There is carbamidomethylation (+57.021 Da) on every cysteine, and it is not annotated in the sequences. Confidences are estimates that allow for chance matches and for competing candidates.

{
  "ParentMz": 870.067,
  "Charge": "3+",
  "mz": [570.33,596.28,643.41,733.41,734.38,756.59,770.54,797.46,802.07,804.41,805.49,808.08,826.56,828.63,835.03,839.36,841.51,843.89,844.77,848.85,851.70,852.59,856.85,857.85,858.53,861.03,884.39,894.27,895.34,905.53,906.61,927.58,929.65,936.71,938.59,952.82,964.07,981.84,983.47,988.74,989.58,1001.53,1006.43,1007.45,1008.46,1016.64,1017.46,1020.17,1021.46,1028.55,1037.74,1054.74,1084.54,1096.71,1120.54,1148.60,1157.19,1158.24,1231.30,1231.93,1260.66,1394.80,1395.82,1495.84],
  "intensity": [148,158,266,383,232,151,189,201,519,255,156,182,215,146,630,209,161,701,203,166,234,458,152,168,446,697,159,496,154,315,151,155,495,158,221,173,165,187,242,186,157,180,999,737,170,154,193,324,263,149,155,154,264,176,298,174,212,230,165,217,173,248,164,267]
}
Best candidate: FWYVDDTGYLDQVTTAYEFFK (0.99)
Mods: none
Monoisotopic mass: 2607.1846 Da
Matched intensity: 45%
Bonds covered: 13 of 20
Precursor neutral mass: 2607.179 Da
Interpreted peaks:
570.33 y4
733.41 y5
804.41 y6
905.53 y7
1006.43 y8
841.51 y14^2+
1231.30 y20^2+
596.28 b4
826.56 b6
927.58 b7
1260.66 b10
802.07 b13^2+
852.59 b14^2+
938.59 b16^2+
1020.17 b17^2+
1084.54 b18^2+
1158.24 b19^2+
1231.93 b20^2+
894.27 b15-18^2+
929.65 b16-18^2+
734.38 y5 iso1
805.49 y6 iso1
906.61 y7 iso1
1007.45 y8 iso1

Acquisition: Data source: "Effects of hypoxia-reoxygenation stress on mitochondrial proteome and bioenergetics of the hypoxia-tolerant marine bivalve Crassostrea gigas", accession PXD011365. Sample: Magallana gigas. Recorded for this sample: material: gill mitochondria; extract: phosphoprotein-enriched mitochondrial proteins. Cleavage enzyme: trypsin. MS2 resolution: low (0.5 m/z tolerance).